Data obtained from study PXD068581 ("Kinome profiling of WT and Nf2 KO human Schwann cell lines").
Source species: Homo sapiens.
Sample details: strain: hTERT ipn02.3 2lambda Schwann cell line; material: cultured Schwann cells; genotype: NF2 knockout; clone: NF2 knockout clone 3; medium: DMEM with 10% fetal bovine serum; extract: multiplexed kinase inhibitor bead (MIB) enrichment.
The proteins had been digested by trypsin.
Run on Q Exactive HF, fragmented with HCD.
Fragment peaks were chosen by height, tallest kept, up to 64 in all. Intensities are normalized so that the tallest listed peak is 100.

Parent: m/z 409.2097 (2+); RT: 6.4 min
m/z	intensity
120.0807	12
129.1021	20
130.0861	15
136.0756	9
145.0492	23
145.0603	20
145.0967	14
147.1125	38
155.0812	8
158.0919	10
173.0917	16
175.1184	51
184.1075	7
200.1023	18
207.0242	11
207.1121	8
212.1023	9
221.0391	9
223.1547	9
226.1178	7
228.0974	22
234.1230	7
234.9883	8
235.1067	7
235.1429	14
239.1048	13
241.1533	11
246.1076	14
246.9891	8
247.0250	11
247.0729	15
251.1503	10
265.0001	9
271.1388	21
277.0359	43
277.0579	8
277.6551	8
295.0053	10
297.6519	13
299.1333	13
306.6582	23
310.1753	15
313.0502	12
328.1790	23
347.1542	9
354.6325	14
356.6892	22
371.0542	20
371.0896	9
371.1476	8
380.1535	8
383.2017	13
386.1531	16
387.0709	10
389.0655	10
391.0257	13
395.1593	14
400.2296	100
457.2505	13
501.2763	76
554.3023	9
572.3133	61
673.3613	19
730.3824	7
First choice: SGTATPQR
Reliability: 0.99
Chemical formula: C32H56N12O13 | Share of listed intensity explained: 47% | Bonds covered: 6 of 7 | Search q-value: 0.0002 | Source protein: 5'-AMP-activated protein kinase catalytic subunit alpha-1 (PRKAA1, Q13131) | Residues: 486-493 | Residues whose order the peaks leave open: P6-Q7
Peak assignments:
145.06,b2
145.10,internal-TA-28
155.08,internal-TA-18
158.09,y1-17
173.09,internal-TA
175.12,y1
226.12,internal-PQ
228.10,b3-18
246.11,b3
277.66,y5-18^2
299.13,b4-18
328.18,y6-18^2
356.69,y7-18^2
383.20,y3-17
400.23,y3
501.28,y4
554.30,y5-18
572.31,y5
673.36,y6
730.38,y7